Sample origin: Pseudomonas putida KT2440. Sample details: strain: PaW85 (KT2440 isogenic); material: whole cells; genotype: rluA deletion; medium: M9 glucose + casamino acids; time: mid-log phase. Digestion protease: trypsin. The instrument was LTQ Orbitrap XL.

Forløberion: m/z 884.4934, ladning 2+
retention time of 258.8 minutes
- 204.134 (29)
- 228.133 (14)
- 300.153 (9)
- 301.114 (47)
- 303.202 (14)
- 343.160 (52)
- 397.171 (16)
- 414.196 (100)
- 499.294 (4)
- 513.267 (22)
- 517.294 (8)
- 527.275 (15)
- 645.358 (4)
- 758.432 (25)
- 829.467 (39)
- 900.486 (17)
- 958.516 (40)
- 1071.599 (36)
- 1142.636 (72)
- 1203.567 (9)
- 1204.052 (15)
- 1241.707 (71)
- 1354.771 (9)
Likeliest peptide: INDAIVALEALQDVVGK (99%)
Modified residues: none
Precursor error: -3.1 ppm
Intensity explained: 90%
Organism: Pseudomonas putida
Precursor neutral mass: 1766.972 Da
Residues the ladder does not order: I1-N2, D13-V14, G16-K17
What each peak is:
- 204.134 (29) (y(2))
- 228.133 (14) (b(2))
- 300.153 (9) (internal-DAI)
- 301.114 (47) (internal-NDA)
- 303.202 (14) (y(3))
- 343.160 (52) (b(3))
- 397.171 (16) (b(4)-NH3)
- 414.196 (100) (b(4))
- 499.294 (4) (?)
- 513.267 (22) (?)
- 517.294 (8) (y(5))
- 527.275 (15) (b(5))
- 645.358 (4) (y(6))
- 758.432 (25) (y(7))
- 829.467 (39) (y(8))
- 900.486 (17) (?)
- 958.516 (40) (y(9))
- 1071.599 (36) (y(10))
- 1142.636 (72) (y(11))
- 1203.567 (9) (?)
- 1204.052 (15) (?)
- 1241.707 (71) (y(12))
- 1354.771 (9) (y(13))